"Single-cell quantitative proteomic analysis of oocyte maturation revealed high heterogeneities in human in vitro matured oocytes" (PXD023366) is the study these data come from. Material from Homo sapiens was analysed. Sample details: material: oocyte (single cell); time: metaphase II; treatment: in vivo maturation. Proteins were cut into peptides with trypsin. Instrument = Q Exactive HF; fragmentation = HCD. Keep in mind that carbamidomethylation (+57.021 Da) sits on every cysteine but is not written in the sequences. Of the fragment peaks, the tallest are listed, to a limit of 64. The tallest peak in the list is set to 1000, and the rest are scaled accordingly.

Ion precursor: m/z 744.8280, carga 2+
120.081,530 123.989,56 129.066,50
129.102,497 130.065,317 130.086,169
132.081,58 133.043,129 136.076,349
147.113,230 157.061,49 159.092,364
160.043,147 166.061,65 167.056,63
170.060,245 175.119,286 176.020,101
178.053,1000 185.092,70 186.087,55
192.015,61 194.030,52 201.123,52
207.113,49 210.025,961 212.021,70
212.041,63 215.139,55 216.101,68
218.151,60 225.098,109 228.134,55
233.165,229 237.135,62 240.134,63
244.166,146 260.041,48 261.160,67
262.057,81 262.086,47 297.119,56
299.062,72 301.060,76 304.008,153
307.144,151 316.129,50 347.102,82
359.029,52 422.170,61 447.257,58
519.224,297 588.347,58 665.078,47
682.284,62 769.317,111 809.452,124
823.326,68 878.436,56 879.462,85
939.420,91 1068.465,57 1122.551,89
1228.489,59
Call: FLCEGLSYPDCK (prob. 99%)
Mods: only the fixed ones
Monoisotopic mass: 1487.6425 Da
Share of listed intensity explained: 34%
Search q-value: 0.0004
Protein match: NACHT, LRR and PYD domains-containing protein 7 (NLRP7, Q8WX94)
Organism: Homo sapiens
Order not shown by the fragments: F1-L2, G5-L6
Matched peaks: 120.081 -> imm F | 129.102 -> y1-H2O | 136.076 -> imm Y | 519.224 -> y4 | 147.113 -> y1 | 233.165 -> a2 | 130.086 -> y1-NH3 | 307.144 -> y2 | 133.043 -> imm C(cam) | 769.317 -> y6 | 939.420 -> y8 | 347.102 -> int. CEG | 261.160 -> b2 | 682.284 -> y5 | 422.170 -> y3 | 1228.489 -> y10 | 1068.465 -> y9